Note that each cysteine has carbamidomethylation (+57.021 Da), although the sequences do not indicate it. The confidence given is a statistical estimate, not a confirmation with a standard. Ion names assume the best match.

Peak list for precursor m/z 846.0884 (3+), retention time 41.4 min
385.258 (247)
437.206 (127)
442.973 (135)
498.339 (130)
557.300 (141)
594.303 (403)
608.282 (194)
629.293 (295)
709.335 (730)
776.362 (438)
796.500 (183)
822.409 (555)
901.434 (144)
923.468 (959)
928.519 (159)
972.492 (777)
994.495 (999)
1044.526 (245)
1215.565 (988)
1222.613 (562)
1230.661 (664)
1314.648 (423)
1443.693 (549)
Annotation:
- 994.495: y(9)
- 1215.565: b(11)
- 923.468: y(8)
- 972.492: b(8)
- 709.335: y(6)
- 1222.613: y(11)
- 822.409: y(7)
- 1443.693: b(13)
- 776.362: b(6)
- 1314.648: b(12)
- 594.303: y(5)
- 629.293: b(5)
- 608.282: b(11)²⁺
- 437.206: b(7)²⁺
Proposed peptide: ERLDDFPVADGVEVATIDSFQGR
Reliability: high
Chemical formula: C110H170N30O39
Calculated monoisotopic mass: 2535.2241 Da
Mass error: +7.6 ppm
Precursor neutral mass: 2535.243 Da
Residues whose order the peaks leave open: E1-D5, A9-G11, S19-R23

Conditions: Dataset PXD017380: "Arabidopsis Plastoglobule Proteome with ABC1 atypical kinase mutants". The origin of the sample is Arabidopsis thaliana. Experimental condition: strain: Col-0; time: 2.5 weeks growth; medium: soil, 16 hour photoperiod. Proteins were cut into peptides with trypsin. Analysis was carried out on Q Exactive.